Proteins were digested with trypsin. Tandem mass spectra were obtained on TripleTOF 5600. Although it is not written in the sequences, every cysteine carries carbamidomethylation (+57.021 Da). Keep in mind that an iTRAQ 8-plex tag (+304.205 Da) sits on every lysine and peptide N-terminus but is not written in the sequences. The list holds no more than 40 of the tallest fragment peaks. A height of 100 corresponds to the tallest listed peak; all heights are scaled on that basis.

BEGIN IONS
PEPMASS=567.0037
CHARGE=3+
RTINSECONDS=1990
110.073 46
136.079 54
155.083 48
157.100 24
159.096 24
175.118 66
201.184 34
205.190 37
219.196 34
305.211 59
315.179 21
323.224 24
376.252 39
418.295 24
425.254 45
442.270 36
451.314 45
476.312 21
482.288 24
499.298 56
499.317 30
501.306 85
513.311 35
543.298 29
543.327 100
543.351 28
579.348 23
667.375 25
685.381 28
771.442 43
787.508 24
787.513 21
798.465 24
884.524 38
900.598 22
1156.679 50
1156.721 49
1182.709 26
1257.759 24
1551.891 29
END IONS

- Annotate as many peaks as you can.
  y1 = 175.118 | tag ion = 305.211 | y4-17 = 425.254 | y4 = 442.270 | y9^2 = 499.298 | b2-17 = 501.306 | y5 = 543.327 | b4-17 = 685.381 | y7 = 771.442 | b5-17 = 798.465 | y8 = 884.524 | b8 = 1156.679 | b9 = 1257.759

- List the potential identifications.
  GRPSLILDTPGLR (very likely)